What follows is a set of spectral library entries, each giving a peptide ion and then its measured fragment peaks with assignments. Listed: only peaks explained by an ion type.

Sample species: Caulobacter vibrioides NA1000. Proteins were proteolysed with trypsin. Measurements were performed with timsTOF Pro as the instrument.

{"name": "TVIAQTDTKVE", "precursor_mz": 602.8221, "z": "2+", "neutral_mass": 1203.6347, "masses": [314.204, 345.142, 410.708, 446.218, 458.259, 476.271, 495.287, 502.772, 513.306, 591.301, 593.808, 594.308, 692.346, 820.402, 830.427, 874.412, 891.439, 987.504, 1004.526], "heights": [2727, 497, 572, 928, 478, 1153, 628, 1884, 656, 693, 1040, 1499, 5269, 3618, 834, 862, 9370, 1396, 10000], "annotation": ["b3", "internal QTD", "y7^2", "y8^2", "y4-H2O", "y4", "b5-H2O", "y9^2", "b5", "y5", "p-H2O^2", "p-NH3^2", "y6", "y7", "b8", "y8-NH3", "y8", "y9-NH3", "y9"]}
Conf.: 99%

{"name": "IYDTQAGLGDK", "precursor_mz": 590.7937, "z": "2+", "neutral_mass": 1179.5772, "masses": [249.155, 277.153, 345.139, 392.174, 432.240, 471.259, 475.215, 489.264, 525.255, 560.304, 603.270, 671.334, 675.301, 688.361, 789.414, 886.423, 904.435, 1067.498, 1180.582], "heights": [1352, 959, 526, 401, 896, 542, 707, 3104, 495, 1871, 424, 660, 464, 2020, 1179, 1226, 10000, 8014, 3065], "annotation": ["a2", "b2", "internal DTQ", "b3", "y4", "y5-H2O", "b4-H2O", "y5", "y10-H2O^2", "y6", "b5-H2O", "y7-NH3", "b6-NH3", "y7", "y8", "y9-H2O", "y9", "y10", "p"]}
Conf.: 99%